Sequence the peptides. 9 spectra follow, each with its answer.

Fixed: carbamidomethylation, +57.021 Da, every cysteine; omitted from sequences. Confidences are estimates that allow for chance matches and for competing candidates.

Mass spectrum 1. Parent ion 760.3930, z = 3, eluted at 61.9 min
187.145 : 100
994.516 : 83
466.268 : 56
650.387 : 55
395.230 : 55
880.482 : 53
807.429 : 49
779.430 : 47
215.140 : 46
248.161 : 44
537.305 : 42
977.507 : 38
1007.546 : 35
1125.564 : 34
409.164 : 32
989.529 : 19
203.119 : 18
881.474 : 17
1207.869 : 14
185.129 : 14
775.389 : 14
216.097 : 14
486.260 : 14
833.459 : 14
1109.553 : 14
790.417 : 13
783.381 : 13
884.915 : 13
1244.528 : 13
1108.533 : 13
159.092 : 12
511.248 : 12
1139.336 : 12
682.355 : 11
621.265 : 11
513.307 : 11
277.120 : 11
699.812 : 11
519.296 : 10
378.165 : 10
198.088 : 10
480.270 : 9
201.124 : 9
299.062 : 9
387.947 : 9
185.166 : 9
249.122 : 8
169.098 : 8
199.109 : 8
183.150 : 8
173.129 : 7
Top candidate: TLSKTEFLSFMNTELAAFTK
Est. probability: 0.99
Explained intensity: 70%
Species: Homo sapiens
Order not shown by the fragments: T1-L2, S3-F7, L8-S9, T19-K20
Fragment ions:
173.129	int. LS-CO
185.129	int. LA
187.145	a2
198.088	int. NT-H2O
201.124	int. LS
215.140	b2
216.097	int. NT
248.161	y2
249.122	int. FT
277.120	int. EF
378.165	int. TEF
395.230	y3
466.268	y4
513.307	b5-H2O
519.296	y5-H2O
537.305	y5
650.387	y6
779.430	y7
807.429	b7
880.482	y8
989.529	b9-H2O
994.516	y9
1007.546	b9
1108.533	y10-NH3
1125.564	y10

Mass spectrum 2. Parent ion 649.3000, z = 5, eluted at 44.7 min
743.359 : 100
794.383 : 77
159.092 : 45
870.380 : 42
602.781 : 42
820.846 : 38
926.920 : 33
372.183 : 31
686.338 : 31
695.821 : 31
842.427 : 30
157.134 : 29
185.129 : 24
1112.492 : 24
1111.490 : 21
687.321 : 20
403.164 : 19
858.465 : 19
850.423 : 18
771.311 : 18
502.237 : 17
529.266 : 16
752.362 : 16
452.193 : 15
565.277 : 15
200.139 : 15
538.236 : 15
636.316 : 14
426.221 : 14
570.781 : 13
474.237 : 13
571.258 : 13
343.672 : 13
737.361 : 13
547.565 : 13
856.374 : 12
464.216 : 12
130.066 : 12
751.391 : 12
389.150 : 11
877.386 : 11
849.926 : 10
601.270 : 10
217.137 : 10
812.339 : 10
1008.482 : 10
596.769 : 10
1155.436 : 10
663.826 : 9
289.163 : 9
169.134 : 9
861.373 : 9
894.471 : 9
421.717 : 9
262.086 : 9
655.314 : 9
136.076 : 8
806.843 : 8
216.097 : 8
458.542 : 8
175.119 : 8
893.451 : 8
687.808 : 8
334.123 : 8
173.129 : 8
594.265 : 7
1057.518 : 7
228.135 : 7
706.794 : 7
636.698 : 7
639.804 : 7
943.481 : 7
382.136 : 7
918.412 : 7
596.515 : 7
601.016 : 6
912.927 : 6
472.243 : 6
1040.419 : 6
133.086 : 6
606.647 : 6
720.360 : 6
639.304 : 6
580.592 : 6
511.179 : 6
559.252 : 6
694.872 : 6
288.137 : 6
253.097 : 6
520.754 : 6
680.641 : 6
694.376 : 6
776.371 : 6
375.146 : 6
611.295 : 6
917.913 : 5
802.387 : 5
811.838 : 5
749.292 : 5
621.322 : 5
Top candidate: DEHEHTYQDKEEVVLWM(ox)NTVGPYHNR
Est. probability: 0.99
Explained intensity: 52%
Species: Homo sapiens
Order not shown by the fragments: D1-H3, H5-T6, Y7-D9, K10-E11, P22-Y23
Fragment ions:
136.076	immonium Y
159.092	immonium W
175.119	y1
216.097	int. NT
262.086	int. M(ox)N
289.163	y2
334.123	int. WM(ox)
343.672	y5++
372.183	y6++
375.146	b6++
382.136	b3
421.717	y7++
426.221	y3
464.216	y11+++
472.243	y8++
511.179	b4
520.754	y9-NH3++
529.266	y9++
547.565	b13+++
570.781	y10-CH4SO++
580.592	b14+++
594.265	y10-NH3++
602.781	y10++
663.826	y11-CH4SO++
686.338	y5
695.821	y11++
706.794	b11++
720.360	y12-CH4SO++
743.359	y6
749.292	b6
752.362	y12++
771.311	b12++
811.838	b13-H2O++
812.339	b13-NH3++
820.846	b13++
842.427	y7
861.373	b14-H2O++
870.380	b14++
917.913	b15-H2O++
918.412	b15-NH3++
926.920	b15++
943.481	y8
1057.518	y9
1155.436	b9

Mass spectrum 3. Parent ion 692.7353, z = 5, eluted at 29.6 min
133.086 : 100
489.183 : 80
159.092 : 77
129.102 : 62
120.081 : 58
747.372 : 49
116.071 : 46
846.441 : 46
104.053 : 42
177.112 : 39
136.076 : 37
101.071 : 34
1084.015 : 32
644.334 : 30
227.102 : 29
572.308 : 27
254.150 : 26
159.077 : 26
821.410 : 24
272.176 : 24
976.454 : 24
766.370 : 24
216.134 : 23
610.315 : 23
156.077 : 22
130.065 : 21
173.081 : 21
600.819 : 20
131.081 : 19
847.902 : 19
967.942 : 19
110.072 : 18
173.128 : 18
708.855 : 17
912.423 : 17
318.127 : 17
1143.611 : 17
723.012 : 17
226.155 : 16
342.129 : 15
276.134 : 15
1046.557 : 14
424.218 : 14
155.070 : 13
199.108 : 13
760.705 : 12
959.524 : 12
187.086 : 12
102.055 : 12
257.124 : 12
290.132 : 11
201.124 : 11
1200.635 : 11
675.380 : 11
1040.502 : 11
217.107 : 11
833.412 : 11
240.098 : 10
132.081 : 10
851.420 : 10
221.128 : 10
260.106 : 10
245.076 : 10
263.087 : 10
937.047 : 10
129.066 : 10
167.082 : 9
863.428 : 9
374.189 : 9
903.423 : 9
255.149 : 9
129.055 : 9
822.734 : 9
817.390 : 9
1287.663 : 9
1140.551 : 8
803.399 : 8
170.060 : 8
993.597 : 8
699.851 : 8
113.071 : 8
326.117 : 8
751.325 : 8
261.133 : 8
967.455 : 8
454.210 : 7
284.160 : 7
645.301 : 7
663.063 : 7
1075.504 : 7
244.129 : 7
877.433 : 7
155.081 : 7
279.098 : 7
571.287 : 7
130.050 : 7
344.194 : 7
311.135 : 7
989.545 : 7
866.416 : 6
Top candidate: ASLSTFQQMWISKQEYDESGPSIVHRKCF
Est. probability: 0.99
Explained intensity: 56%
Order not shown by the fragments: A1-S2, L3-Q8, C28-F29
Fragment ions:
101.071	immonium Q
102.055	immonium E
104.053	immonium M
110.072	immonium H
120.081	immonium F
131.081	a2
136.076	immonium Y
155.081	int. GP
159.077	b2
159.092	immonium W
173.128	int. SL-CO
201.124	int. SL
216.134	int. SK
245.076	int. DE
254.150	b3-H2O
257.124	int. QQ
260.106	int. QM
276.134	int. FQ
279.098	int. YD
290.132	int. MW-CO
318.127	int. MW
326.117	y2
344.194	int. SKQ
374.189	y5++
454.210	y3
572.308	y9++
600.819	y10++
610.315	y4
644.334	y11++
699.851	y12-H2O++
708.855	y12++
723.012	y18+++
747.372	y5
760.705	y19+++
766.370	y13++
822.734	y20+++
846.441	y6
847.902	y14++
863.428	b8
866.416	y21+++
903.423	y15-H2O++
912.423	y15++
959.524	y7
967.455	y16-H2O++
967.942	y16-NH3++
976.454	y16++
1040.502	y17++
1046.557	y8
1075.504	y18-NH3++
1084.015	y18++
1140.551	y19++
1143.611	y9
1200.635	y10
1287.663	y11

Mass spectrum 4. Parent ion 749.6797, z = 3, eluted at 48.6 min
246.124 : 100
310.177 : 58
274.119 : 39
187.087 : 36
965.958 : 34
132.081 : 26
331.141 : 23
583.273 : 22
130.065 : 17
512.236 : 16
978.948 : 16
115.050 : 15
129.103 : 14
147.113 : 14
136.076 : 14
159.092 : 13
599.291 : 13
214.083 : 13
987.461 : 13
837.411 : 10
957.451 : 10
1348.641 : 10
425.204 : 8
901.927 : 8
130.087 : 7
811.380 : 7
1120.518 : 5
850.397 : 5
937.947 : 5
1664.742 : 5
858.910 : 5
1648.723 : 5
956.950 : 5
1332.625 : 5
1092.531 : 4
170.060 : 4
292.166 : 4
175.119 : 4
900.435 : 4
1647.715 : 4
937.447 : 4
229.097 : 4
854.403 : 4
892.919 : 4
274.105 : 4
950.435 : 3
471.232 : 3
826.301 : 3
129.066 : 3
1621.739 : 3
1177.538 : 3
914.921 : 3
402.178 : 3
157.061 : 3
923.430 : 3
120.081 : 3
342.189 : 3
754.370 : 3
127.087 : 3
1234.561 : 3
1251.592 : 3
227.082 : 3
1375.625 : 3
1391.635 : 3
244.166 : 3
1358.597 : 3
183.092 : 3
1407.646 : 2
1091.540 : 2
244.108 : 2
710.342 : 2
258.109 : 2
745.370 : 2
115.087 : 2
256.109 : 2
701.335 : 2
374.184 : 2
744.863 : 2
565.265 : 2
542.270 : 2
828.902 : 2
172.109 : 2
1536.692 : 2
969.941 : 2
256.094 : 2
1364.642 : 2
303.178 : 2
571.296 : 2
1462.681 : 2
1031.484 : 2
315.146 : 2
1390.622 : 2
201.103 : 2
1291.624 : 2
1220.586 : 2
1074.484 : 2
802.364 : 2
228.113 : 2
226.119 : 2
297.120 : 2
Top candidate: SWGAEGQRPGFGYGGR(cit)ASDYK
Est. probability: 0.98
Explained intensity: 57%
Species: Homo sapiens
Order not shown by the fragments: S1-W2, G6-R8, P9-F11, G12-Y13, G14-R16
Fragment ions:
115.050	int. GG
120.081	immonium F
129.066	int. GA
129.103	y1-H2O
130.087	y1-NH3
136.076	immonium Y
147.113	y1
159.092	immonium W
244.108	int. WG
246.124	a2
256.094	int. ASD-H2O
256.109	b2-H2O
258.109	int. GAE
274.105	int. ASD
274.119	b2
292.166	y2-H2O
310.177	y2
315.146	int. WGA
331.141	b3
342.189	int. GQR
374.184	a4
402.178	b4
425.204	y3
471.232	int. EGQR
512.236	y4
565.265	y5-H2O
583.273	y5
850.397	y16-NH3++
854.403	y8
858.910	y16++
914.921	y17-NH3++
923.430	y17++
950.435	y18-NH3++
978.948	y19-NH3++
987.461	y19++
1074.484	y10
1358.597	y13-NH3
1375.625	y13

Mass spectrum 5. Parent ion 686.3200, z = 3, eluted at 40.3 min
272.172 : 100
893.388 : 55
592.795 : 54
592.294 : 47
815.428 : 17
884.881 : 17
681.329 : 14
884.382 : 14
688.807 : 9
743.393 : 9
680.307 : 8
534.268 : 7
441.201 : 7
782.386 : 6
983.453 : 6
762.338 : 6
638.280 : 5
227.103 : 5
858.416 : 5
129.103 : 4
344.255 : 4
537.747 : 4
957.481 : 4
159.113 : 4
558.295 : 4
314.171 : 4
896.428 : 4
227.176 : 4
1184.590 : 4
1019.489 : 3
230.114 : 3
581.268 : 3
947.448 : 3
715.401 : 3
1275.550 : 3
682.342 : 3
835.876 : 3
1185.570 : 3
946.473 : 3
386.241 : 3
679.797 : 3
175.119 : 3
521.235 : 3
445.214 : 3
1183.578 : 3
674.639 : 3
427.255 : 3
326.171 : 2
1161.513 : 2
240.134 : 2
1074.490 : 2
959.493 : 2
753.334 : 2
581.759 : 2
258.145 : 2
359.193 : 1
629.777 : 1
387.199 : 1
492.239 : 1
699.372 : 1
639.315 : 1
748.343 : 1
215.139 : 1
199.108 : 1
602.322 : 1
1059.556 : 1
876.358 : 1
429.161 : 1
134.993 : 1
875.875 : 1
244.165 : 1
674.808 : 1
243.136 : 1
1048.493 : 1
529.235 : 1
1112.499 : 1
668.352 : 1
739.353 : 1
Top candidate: KEKPSEDMESNTFFDPR
Est. probability: 0.90
Explained intensity: 56%
Species: Homo sapiens
Order not shown by the fragments: K1-E2, P4-E6, D7-M8
Fragment ions:
175.119	y1
240.134	b2-H2O
258.145	b2
272.172	y2
386.241	b3
387.199	y3
429.161	int. PSED
492.239	y8++
529.235	b9-NH3++
534.268	y4
537.747	b9++
581.268	b10++
629.777	b11-NH3++
638.280	b11++
679.797	y11++
680.307	precursor-H2O+++
681.329	y5
682.342	b6-NH3
688.807	b12++
699.372	b6
753.334	b13-H2O++
762.338	b13++
782.386	y6
835.876	b14++
884.382	b15-H2O++
884.881	b15-NH3++
893.388	b15++
896.428	y7
983.453	y8
1074.490	b9
1112.499	y9
1161.513	b10
1275.550	b11

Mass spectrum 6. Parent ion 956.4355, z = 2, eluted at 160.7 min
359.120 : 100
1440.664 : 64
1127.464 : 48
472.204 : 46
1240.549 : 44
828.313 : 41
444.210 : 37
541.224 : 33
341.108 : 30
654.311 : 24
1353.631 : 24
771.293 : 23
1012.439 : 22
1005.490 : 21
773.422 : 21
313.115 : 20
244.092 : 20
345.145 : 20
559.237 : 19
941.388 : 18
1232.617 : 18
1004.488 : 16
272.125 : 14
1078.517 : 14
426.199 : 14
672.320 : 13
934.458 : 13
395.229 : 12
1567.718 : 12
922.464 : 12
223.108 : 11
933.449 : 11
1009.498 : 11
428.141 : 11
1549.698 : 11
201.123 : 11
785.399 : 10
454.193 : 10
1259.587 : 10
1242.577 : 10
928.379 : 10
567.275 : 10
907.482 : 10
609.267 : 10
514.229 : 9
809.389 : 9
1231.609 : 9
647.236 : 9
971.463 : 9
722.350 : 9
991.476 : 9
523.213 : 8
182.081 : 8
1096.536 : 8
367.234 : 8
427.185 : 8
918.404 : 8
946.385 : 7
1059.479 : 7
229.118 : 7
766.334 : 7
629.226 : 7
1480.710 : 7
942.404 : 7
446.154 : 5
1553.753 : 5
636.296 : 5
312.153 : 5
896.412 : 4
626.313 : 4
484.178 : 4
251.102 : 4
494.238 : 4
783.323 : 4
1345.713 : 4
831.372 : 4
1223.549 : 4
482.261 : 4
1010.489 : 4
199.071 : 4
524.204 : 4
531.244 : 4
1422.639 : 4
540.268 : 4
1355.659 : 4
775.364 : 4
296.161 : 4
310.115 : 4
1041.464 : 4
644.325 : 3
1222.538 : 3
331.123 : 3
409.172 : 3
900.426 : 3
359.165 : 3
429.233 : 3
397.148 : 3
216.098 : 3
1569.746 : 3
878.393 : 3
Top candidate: N(deam)GADISLLDALGHDSSYY
Est. probability: 0.99
Explained intensity: 61%
Species: Homo sapiens
Order not shown by the fragments: N1-A3, H13-S15
Fragment ions:
182.081	y1
201.123	int. IS
216.098	a3
223.108	int. SY-CO
229.118	int. DI
244.092	b3
251.102	int. SY
310.115	int. GHD
331.123	a4
341.108	b4-H2O
345.145	y2
359.120	b4
397.148	int. GHDS
429.233	int. DISL
444.210	a5
454.193	b5-H2O
472.204	b5
531.244	a6
541.224	b6-H2O
559.237	b6
644.325	a7
654.311	b7-H2O
672.320	b7
771.293	y6
775.364	b16-H2O++
785.399	b8
828.313	y7
900.426	b9
941.388	y8
971.463	b10
1012.439	y9
1127.464	y10
1222.538	y11-H2O
1223.549	y11-H2O M+1
1240.549	y11
1353.631	y12
1422.639	y13-H2O
1440.664	y13
1480.710	b15
1549.698	b16-H2O
1553.753	y14
1567.718	b16

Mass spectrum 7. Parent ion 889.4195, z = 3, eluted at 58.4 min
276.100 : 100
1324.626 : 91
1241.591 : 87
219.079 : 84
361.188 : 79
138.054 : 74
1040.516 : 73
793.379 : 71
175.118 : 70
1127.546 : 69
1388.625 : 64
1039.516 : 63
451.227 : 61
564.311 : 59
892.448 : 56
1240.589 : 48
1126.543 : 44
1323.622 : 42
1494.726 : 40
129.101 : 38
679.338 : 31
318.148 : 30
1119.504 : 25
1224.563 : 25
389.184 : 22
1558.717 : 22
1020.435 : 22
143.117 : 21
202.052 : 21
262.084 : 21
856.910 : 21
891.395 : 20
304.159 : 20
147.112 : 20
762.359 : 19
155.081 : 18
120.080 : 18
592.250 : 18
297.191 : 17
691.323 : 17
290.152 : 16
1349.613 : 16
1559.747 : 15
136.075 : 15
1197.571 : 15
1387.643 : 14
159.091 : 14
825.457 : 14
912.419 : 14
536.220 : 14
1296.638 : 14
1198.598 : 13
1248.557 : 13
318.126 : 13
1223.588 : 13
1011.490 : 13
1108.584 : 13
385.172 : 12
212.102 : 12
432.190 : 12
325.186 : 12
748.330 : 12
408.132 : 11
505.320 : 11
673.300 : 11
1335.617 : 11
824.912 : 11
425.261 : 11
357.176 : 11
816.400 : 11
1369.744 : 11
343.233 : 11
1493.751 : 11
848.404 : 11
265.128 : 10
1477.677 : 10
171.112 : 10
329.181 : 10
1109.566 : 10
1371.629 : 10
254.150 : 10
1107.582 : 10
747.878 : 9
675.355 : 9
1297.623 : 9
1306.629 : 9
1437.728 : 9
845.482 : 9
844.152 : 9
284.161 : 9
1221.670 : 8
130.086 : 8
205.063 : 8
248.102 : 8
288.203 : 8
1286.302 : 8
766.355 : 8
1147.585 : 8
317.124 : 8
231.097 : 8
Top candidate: HPDTGISSKAMGIMNSFVNDIFER
Est. probability: 0.90
Explained intensity: 29%
Order not shown by the fragments: H1-I13
Fragment ions:
120.080	immonium F
175.118	y1
304.159	y2
361.188	int. FVN
451.227	y3
564.311	y4
679.338	y5
793.379	y6
892.448	y7
1039.516	y8
1040.516	y8 M+1
1126.543	y9
1240.589	y10
1371.629	y11

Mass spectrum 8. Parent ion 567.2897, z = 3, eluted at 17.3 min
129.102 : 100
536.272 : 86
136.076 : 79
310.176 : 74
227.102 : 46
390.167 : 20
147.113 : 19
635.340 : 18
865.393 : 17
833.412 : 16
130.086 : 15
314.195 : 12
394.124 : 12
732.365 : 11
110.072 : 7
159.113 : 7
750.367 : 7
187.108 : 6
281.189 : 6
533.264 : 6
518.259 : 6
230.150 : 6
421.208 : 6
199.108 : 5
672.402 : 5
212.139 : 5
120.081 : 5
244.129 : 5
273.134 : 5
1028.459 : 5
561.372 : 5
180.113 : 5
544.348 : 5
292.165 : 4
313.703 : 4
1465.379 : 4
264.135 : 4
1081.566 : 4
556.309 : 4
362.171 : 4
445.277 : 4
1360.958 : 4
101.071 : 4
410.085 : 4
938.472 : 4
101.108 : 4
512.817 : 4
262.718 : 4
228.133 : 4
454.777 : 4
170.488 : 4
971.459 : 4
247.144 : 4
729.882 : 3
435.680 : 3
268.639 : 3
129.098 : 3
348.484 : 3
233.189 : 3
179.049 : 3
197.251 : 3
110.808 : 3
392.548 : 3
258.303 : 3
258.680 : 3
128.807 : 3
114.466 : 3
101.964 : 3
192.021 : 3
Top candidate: TKKSVQYDDVPEYK
Est. probability: 0.99
Explained intensity: 76%
Species: Homo sapiens
Order not shown by the fragments: T1-K2, K3-S4, P11-E12
Fragment ions:
101.071	immonium Q
101.108	immonium K
129.102	y1-H2O
130.086	y1-NH3
136.076	immonium Y
147.113	y1
159.113	int. SV-CO
187.108	int. SV
199.108	int. PE-CO
212.139	b2-H2O
227.102	int. PE
228.133	int. VQ
230.150	b2
268.639	y4++
292.165	y2-H2O
310.176	y2
390.167	int. PEY
394.124	int. YDD
421.208	y3-H2O
445.277	b4
518.259	y4-H2O
533.264	b9++
536.272	y4
544.348	b5
635.340	y5
672.402	b6
750.367	y6
865.393	y7
1028.459	y8

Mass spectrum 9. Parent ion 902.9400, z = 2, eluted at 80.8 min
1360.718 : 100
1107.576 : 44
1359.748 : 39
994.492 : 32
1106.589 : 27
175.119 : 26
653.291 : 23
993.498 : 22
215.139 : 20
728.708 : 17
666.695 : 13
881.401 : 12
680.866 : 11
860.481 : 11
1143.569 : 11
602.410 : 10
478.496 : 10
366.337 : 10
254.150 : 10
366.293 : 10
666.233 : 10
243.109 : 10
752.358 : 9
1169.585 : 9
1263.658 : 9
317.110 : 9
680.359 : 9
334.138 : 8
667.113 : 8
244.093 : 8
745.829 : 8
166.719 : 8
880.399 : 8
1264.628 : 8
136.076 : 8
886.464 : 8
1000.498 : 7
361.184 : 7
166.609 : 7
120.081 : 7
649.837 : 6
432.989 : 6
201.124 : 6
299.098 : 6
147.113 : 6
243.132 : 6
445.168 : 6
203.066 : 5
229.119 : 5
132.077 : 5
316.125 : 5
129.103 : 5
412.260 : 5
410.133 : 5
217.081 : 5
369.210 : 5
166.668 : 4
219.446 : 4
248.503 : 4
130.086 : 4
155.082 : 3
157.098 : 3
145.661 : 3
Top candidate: SDNQPGVLIQ(deam)VYEGER
Est. probability: 0.99
Explained intensity: 51%
Order not shown by the fragments: S1-D2, G6-V7, Y12-E13, G14-E15
Fragment ions:
129.103	int. GV-CO
136.076	immonium Y
155.082	int. PG
157.098	int. GV
175.119	y1
201.124	int. Q(deam)V-CO
203.066	b2
215.139	int. IQ(deam)-CO
229.119	int. Q(deam)V
243.109	int. NQ
243.132	int. IQ(deam)
254.150	int. PGV
299.098	b3-H2O
317.110	b3
361.184	y3
445.168	b4
653.291	y5
680.866	y12++
752.358	y6
881.401	y7
994.492	y8
1107.576	y9
1263.658	y11
1360.718	y12

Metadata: Sample origin: Homo sapiens. Fragmentation used: HCD.